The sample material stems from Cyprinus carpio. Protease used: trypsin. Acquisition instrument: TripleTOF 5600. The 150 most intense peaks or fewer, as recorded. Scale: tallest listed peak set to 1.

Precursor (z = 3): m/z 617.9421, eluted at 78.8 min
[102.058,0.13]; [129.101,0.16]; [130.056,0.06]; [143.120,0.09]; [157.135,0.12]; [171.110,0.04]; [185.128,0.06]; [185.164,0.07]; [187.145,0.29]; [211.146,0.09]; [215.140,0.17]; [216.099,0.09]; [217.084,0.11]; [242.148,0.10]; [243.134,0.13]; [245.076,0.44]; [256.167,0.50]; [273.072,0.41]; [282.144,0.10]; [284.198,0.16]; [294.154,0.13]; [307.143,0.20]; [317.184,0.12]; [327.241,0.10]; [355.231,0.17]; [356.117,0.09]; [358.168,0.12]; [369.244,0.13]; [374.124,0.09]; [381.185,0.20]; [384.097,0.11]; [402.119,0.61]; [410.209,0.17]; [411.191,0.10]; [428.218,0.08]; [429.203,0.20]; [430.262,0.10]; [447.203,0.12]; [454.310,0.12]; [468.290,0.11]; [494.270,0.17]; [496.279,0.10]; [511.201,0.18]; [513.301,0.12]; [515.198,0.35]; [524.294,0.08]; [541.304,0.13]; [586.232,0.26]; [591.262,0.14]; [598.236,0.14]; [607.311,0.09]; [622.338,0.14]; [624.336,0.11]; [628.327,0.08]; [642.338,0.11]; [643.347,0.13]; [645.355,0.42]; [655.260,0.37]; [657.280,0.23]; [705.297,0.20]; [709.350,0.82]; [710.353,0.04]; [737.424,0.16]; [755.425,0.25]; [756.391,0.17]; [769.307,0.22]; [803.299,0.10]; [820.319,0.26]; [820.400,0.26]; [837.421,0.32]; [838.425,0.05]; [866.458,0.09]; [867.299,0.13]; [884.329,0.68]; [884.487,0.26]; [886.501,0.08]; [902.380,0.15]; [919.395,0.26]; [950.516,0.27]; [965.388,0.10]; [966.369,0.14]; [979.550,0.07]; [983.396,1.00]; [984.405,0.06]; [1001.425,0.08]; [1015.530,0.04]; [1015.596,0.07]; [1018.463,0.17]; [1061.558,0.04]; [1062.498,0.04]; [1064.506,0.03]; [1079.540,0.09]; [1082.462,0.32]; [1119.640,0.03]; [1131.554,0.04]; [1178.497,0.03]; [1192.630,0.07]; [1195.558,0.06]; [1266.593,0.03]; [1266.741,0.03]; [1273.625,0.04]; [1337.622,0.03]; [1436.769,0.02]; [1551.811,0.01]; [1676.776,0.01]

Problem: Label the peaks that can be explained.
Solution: y2 +C[Carbamidomethyl]K 307.143; y4 +GM[Oxidation] 511.201; y5 +S 598.236; y6 +G 655.260; y7 +N 769.307; y8 +D 884.329; y9 +V 983.396; y10 +V 1082.462; y11 +L 1195.558; y12 +A 1266.593; y13 +A 1337.622; b2 +[Acetyl]-DD 273.072; b3 +E 402.119; b4 +I 515.198; b5 +A 586.232; b6 +A 657.280; y1-H2O 129.101; y4-CH4SO 447.203; y6-CH4SO 591.262; y7-CH4SO 705.297; y8-NH3 867.299; y9-CH4SO 919.395; y9-H2O 965.388; y9-NH3 966.369; y10-CH4SO 1018.463; y11-CH4SO 1131.554; y11-NH3 1178.497; y13-CH4SO 1273.625; y16-H2O 1676.776; b3-H2O 384.097; a2 245.076; a3 374.124; internal-IAA 256.167; internal-ALV 284.198; internal-VVDN 428.218; internal-DEIA 429.203; y9 isotope 984.405

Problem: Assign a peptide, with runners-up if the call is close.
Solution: [Acetyl]-DDEIAALVVDNGSGM[Oxidation]C[Carbamidomethyl]K 0.99

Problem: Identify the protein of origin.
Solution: Actin, cytoplasmic 1 (actb, P83750), residues 2 to 18; it is shared, with other genes numbering 4.

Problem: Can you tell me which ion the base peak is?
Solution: The peak at m/z 983.396 is y9: the last 9 residues (VDNGSGMCK), charge 1+.